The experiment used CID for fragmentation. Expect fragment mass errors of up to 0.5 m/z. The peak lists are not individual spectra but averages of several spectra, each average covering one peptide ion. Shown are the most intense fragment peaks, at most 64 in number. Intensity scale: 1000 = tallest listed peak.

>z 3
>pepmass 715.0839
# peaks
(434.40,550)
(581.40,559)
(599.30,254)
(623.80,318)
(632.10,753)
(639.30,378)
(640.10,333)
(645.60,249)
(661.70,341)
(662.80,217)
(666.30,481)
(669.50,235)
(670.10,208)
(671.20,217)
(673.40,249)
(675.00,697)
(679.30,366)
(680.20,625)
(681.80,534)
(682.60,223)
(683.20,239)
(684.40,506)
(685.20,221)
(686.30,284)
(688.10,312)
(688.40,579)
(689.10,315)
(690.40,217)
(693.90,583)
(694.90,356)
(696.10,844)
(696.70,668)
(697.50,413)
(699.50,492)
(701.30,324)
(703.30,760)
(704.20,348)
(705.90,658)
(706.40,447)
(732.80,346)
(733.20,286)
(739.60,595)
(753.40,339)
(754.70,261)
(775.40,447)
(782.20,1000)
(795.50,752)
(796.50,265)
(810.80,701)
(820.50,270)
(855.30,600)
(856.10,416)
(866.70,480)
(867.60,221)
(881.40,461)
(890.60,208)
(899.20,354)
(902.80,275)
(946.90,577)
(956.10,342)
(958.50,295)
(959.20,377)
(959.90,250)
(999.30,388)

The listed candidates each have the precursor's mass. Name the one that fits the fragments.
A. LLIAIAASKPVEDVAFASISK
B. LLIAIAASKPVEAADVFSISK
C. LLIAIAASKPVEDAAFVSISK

B. Matched b and y fragment ions: 16 for A, 22 for B and 19 for C.

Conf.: firm, 99%
Assignments: b16^2 (782.20) | y13^2 (696.10) | y12^2 (632.10) | y7 (795.50) | y16^2 (810.80) | b14^2 (675.00) | y14^2 (739.60) | y5 (581.40) | y4 (434.40) | y8 (866.70) | b20^2 (999.30) | y19^2 (959.20) | b18^2 (899.20) | b15^2 (732.80) | b8 (753.40) | y18^2 (902.80) | y7 iso1 (796.50) | y8 iso1 (867.60)